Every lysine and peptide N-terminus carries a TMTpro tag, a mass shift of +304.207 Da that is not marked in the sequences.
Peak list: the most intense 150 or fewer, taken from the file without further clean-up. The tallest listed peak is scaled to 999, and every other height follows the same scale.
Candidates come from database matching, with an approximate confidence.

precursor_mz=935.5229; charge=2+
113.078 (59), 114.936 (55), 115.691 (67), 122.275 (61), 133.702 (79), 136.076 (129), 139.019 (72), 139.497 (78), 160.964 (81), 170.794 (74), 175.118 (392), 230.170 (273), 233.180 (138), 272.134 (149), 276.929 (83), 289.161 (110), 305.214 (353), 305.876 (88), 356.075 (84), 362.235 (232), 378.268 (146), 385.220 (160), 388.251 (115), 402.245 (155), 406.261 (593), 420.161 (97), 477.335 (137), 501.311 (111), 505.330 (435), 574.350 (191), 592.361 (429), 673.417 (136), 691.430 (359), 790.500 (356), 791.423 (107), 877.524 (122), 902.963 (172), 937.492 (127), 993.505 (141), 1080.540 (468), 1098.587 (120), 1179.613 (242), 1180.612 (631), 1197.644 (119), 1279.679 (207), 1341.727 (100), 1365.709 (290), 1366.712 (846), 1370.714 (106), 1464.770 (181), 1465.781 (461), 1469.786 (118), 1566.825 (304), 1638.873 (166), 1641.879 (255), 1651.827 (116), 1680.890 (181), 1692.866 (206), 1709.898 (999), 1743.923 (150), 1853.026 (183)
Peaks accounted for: 136.076: imm. Y, 175.118: y1, 272.134: y2-NH3, 289.161: y2, 305.214: intact tag, 378.268: a1, 385.220: y3-NH3, 402.245: y3, 406.261: b1, 477.335: a2, 501.311: y4, 505.330: b2, 574.350: b3-H2O, 592.361: b3, 673.417: b4-H2O, 691.430: b4, 790.500: b5, 877.524: b6, 993.505: y9, 1080.540: y10, 1179.613: y11, 1365.709: y13, 1464.770: y14
Proposed peptide: TVSVVSGGQSYVLNR 0.99
Modified residues: only the fixed ones; Chemical formula: C75[13C]7H137N21[15N]2O26; Theoretical neutral mass: 1869.0281 Da; Precursor mass error: +1.7 ppm; From protein: Trehalase (Treh, Q9JLT2); Organism: Mus musculus; Order not shown by the fragments: G7-Y11

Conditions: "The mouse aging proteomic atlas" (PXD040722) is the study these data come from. Derived from Mus musculus. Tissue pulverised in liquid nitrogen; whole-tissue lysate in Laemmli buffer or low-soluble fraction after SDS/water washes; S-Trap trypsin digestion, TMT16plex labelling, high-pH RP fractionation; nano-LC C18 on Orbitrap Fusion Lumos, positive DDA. The proteins were cleaved with trypsin. Data acquired on Orbitrap Fusion Lumos.